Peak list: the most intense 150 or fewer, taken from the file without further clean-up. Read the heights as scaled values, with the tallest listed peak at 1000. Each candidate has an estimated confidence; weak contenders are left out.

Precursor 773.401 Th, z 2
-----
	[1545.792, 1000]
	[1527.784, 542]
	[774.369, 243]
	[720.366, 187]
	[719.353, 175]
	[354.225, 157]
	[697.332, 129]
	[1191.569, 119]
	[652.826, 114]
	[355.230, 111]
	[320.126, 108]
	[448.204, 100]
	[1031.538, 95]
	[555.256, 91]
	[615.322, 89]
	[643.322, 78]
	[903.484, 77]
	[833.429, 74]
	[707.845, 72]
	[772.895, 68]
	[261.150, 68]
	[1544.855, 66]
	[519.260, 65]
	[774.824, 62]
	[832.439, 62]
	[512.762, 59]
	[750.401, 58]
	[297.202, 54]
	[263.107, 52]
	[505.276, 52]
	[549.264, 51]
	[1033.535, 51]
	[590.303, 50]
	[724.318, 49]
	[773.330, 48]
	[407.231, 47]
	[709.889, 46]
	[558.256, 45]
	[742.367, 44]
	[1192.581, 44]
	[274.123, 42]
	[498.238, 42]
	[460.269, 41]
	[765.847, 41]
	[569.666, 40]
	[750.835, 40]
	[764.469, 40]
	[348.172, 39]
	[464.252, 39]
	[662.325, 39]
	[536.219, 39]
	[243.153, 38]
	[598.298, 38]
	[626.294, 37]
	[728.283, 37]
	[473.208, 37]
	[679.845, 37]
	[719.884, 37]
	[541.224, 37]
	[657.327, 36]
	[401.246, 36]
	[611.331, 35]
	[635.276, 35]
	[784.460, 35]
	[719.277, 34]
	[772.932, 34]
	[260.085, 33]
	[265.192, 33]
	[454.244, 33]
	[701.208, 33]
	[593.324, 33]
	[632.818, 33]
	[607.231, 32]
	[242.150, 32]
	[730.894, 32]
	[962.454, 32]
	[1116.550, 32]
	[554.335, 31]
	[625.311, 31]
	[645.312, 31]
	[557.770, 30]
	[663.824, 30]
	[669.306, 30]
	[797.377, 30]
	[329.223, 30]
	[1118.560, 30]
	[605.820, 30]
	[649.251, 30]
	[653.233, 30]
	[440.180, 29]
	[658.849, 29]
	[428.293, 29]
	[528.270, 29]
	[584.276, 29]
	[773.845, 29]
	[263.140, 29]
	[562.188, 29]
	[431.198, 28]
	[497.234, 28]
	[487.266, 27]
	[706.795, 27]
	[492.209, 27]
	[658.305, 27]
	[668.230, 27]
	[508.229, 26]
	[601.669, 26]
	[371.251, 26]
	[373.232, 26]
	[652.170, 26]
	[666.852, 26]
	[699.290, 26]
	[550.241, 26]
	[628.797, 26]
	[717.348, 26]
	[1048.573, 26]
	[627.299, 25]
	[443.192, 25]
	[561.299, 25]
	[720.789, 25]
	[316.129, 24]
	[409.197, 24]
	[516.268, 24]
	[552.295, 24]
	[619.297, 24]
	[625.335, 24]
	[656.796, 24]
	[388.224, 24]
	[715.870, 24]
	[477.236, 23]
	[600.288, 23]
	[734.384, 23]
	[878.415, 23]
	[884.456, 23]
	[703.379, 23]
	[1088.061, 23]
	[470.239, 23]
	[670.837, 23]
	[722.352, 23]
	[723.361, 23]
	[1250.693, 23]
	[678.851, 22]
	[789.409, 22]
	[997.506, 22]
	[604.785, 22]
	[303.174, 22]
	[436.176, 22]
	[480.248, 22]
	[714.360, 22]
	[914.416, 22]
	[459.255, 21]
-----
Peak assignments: 448.204: y4, 719.353: y7 +GTI, 832.439: y8 +I, 903.484: y9 +A, 1031.538: y11 +GA, 516.268: y11 2+, 1191.569: y12 +C[+57.0215], 652.826: y13 2+ +L, 242.150: b2 +QL, 643.322: b6, 714.360: b7 +A, 884.456: b9 +IG, 645.312: y6-NH3, 498.238: b4-NH3, 555.256: b5-NH3, 625.311: b6-H2O, 626.294: b6-NH3, 697.332: b7-NH3, 1545.792: parent, 627.299: b6-NH3 isotope, 1192.581: y12 isotope
Possible sequences:
1. QLLC[+57.0215]GAAIGTIDADK (confident, 99%)
Modified residues: carbamidomethylation on C4; Monoisotopic mass: 1544.7868 Da; Share of listed intensity explained: 30%; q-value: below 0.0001; Precursor neutral mass: 1544.787 Da

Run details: Source species: Saccharomyces cerevisiae. Sample conditions: strain: BY4741; material: isolated vacuoles; genotype: wild type; time: stationary phase. The proteins had been digested by trypsin. Mass spectrometer used: timsTOF Pro.